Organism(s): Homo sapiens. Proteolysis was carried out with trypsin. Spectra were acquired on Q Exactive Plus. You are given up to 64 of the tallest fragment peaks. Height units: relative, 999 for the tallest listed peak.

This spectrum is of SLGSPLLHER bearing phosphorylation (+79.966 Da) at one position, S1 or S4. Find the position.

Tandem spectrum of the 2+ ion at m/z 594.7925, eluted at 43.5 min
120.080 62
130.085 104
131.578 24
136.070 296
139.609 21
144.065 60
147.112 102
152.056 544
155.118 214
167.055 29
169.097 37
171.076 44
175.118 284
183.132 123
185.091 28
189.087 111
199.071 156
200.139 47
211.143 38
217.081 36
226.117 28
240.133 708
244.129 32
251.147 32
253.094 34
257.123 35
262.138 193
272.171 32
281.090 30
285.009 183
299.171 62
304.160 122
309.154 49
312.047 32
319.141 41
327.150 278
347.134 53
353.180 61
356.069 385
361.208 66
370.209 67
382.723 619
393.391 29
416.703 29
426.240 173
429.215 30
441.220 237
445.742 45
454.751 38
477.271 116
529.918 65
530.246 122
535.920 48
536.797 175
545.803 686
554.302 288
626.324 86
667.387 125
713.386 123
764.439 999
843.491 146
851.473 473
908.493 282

The position is S1, as in S[+79.9663]LGSPLLHER. Fits S1, not S4: y7^2+ at 426.240, y7 at 851.473 and y8 at 908.493.

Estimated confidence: 99%
Ion assignments: 175.12 y1 | 185.09 internal-SP | 211.14 internal-PL | 240.13 b3-H3PO4 | 251.15 internal-LH | 253.09 a2 | 281.09 b2 | 304.16 y2 | 382.72 y6^2+ | 426.24 y7^2+ | 441.22 y3 | 445.74 y8-H2O^2+ | 454.75 y8^2+ | 545.80 precursor-H3PO4^2+ | 554.30 y4 | 667.39 y5 | 764.44 y6 | 851.47 y7 | 908.49 y8